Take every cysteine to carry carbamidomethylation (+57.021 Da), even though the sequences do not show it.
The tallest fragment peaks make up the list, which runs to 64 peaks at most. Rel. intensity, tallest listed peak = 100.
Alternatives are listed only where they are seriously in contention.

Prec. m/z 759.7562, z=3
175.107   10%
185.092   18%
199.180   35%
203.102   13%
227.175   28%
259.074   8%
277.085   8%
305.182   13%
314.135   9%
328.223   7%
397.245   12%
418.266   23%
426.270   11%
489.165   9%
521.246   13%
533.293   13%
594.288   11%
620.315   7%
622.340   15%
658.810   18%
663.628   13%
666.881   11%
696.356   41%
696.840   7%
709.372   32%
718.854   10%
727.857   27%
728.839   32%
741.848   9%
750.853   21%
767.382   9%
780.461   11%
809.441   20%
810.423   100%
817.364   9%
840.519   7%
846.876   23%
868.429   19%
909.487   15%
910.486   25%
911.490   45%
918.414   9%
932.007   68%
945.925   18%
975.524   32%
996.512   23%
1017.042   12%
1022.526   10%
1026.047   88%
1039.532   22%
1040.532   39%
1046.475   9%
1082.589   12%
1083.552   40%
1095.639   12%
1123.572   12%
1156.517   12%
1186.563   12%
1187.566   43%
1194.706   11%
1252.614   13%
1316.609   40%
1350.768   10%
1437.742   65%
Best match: LLTSPSLKPSAVSSVTSSTSLSK, 99%
Chemical formula: C98H173N25O36 | Theoretical neutral mass: 2276.2475 Da | Intensity explained: 47% | Bond coverage: 12 of 22 | Protein's organism: Homo sapiens | Precursor neutral mass: 2276.247 Da | Stretches of unproven order: P5-K8, P9-A11, S18-K23
Assignments:
  810.423 y8
  1026.047 y21++
  932.007 y19++
  1437.742 y15
  1083.552 y11
  199.180 a2
  709.372 y7
  975.524 y20++
  227.175 b2
  996.512 y10
  185.092 int(SP)
  622.340 y6
  909.487 y9
  397.245 b4-H2O
  1095.639 b11
  1082.589 y22++
  1017.042 y21-H2O++
  426.270 int(PSLK)
  1194.706 b12
  1350.768 b14-H2O
  840.519 b8
  328.223 b3
Apparently also in the isolation window: TTEM[Oxidation]ETIYDLGTK [z=2] - b2 203.102, y3 305.182, y4 418.266, y5 533.293, y6 696.356, y7 809.441, y8 910.486, y9 1039.532, y10 1186.563

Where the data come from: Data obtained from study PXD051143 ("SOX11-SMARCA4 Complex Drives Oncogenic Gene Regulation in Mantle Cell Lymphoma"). Sample organism: Homo sapiens. Conditions of this sample: strain: JVM2; material: nuclear protein extract; genotype: BioID2-SOX11 fusion; treatment: doxycycline 0.1 ug/mL and biotin 50 uM; time: 24 h; extract: streptavidin pull-down of biotinylated proteins. Enzyme: trypsin. Fragment spectra were generated by HCD and measured on Orbitrap Fusion Lumos.